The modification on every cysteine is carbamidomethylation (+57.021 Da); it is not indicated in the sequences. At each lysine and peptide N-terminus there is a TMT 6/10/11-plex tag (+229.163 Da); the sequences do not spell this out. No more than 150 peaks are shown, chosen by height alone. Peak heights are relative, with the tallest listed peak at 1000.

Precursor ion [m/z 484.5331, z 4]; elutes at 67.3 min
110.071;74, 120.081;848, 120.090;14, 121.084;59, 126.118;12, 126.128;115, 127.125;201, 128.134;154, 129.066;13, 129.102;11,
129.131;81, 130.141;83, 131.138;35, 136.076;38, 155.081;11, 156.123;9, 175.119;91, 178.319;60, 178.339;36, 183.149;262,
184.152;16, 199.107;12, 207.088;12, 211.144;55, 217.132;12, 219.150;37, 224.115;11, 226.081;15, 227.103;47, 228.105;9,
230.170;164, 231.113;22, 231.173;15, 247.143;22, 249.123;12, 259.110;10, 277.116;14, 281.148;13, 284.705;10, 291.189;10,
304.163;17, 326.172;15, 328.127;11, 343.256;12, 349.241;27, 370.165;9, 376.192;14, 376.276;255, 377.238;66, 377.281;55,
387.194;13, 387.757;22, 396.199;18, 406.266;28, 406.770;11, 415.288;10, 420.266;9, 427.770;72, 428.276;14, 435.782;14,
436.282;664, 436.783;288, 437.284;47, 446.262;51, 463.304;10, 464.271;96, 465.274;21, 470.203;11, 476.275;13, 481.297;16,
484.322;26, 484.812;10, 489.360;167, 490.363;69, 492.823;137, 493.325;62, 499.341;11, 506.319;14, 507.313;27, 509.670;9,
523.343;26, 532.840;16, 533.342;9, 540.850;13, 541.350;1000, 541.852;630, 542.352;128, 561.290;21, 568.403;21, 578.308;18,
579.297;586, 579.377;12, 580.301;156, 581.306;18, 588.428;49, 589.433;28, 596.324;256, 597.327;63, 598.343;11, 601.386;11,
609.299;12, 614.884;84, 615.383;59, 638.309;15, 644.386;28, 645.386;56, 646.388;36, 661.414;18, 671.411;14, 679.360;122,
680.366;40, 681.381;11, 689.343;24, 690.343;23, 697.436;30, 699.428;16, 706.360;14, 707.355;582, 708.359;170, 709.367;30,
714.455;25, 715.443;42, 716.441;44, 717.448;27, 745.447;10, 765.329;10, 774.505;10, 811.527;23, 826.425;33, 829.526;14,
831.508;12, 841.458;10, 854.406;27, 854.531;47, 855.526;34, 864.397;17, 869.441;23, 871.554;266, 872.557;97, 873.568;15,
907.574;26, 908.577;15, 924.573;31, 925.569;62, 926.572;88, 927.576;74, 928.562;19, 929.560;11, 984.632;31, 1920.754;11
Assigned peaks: imm(F) (120.081) | imm(F) iso1 (121.084) | reporter ion (126.118) | reporter ion (126.128) | reporter ion (127.125) | reporter ion (128.134) | reporter ion (129.131) | reporter ion (130.141) | reporter ion (131.138) | y1 (175.119) | int. PL-28 (183.149) | int. PL-28 iso1 (184.152) | int. PL (211.144) | tag ion (230.170) | tag ion iso1 (231.173) | y5^3 (291.189) | y2 (304.163) | a1 (349.241) | b1 (377.238) | y4^2 (387.757) | y5-17^2 (427.770) | y5-17^2 iso1 (428.276) | y5^2 (436.282) | y5^2 iso1 (436.783) | y5^2 iso2 (437.284) | b2-18 (446.262) | b2 (464.271) | b2 iso1 (465.274) | y6^2 (492.823) | y6^2 iso1 (493.325) | y7-17^2 (532.840) | y7-17^2 iso1 (533.342) | y7^2 (541.350) | y7^2 iso1 (541.852) | y7^2 iso2 (542.352) | b3-18 (561.290) | int. PLK (568.403) | b3 (579.297) | b3 iso1 (580.301) | b3 iso2 (581.306) | y8^2 (614.884) | y8^2 iso1 (615.383) | y3-17 (644.386) | y3 (661.414) | a4 (679.360) | a4 iso1 (680.366) | b4-18 (689.343) | b4 (707.355) | b4 iso1 (708.359) | b4 iso2 (709.367) | y4 (774.505) | y5-17 (854.531) | y5 (871.554) | y5 iso1 (872.557) | y5 iso2 (873.568) | y6 (984.632)
Putative IDs:
  FSDQFPLPLKER (confident, 99%)
Modified residues: only the fixed ones; Calculated monoisotopic mass: 1934.1031 Da; Error: +0.1 ppm; Intensity explained: 74%; Backbone bonds with an ion: 11 of 11; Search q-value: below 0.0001; Protein match: Transportin-1 (TNPO1, Q92973); Location: 880-891; Protein's organism: Homo sapiens; Order not fixed by the main ion series: none

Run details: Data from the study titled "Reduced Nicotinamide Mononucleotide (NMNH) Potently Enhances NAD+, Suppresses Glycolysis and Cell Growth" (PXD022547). Sample: Homo sapiens. Sample conditions: material: cultured cells. The protease here was trypsin. Which instrument and fragmentation? Orbitrap Fusion Lumos and HCD.